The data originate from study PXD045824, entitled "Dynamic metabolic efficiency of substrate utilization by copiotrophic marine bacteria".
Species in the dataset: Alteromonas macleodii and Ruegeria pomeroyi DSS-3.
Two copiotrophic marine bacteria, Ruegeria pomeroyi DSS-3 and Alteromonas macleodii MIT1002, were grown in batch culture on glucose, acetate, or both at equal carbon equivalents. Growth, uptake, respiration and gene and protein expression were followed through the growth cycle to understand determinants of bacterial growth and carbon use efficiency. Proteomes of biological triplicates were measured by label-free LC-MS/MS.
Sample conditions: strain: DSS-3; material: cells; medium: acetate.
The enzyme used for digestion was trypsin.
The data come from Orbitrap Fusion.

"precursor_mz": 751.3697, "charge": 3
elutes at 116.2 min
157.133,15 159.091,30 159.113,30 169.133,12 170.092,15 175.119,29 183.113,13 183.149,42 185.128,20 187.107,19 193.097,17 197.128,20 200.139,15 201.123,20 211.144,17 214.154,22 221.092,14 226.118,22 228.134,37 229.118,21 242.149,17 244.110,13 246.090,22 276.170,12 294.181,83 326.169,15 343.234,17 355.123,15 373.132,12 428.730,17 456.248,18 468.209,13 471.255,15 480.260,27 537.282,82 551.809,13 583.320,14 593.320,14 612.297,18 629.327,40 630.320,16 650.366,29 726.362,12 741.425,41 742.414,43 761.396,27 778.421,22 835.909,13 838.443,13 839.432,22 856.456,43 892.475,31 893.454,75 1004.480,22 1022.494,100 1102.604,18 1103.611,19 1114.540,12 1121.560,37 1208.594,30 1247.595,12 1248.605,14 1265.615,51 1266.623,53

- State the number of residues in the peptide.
  Residues: 20.

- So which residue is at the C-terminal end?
  Lysine, i.e. K.

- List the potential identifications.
  LNKDSALNMGSVEDQLGWFK (99%)

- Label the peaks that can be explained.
  1022.49 (y8) | 294.18 (y2) | 537.28 (y4) | 893.45 (y7) | 1266.62 (y11 iso1) | 1265.62 (y11) | 742.41 (b7) | 856.46 (b8) | 629.33 (b6) | 228.13 (b2) | 1121.56 (y9) | 159.11 (internal-SV-CO) | 1208.59 (y10) | 159.09 (immonium W) | 650.37 (y5) | 480.26 (y3) | 761.40 (y6-NH3) | 214.15 (internal-QL-CO) | 246.09 (internal-NM) | 1004.48 (y8-H2O) | 839.43 (b8-NH3) | 778.42 (y6) | 229.12 (internal-VE) | 201.12 (internal-VE-CO) | 185.13 (internal-AL) | 187.11 (internal-SV) | 612.30 (b6-NH3) | 242.15 (internal-QL) | 428.73 (b8(2+)) | 157.13 (internal-AL-CO) | 471.26 (b4) | 355.12 (internal-EDQ-H2O) | 200.14 (a2) | 1248.61 (y11-H2O iso1) | 838.44 (b8-H2O) | 244.11 (internal-GW) | 373.13 (internal-EDQ) | 1247.60 (y11-H2O) | 276.17 (y2-H2O)

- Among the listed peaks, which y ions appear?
  y2, y3, y4, y5, y6, y7, y8, y9, y10 and y11.

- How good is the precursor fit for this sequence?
  Computed m/z 751.3720, giving -3.1 ppm error.

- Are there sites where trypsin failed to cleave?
  1 in total, after K3.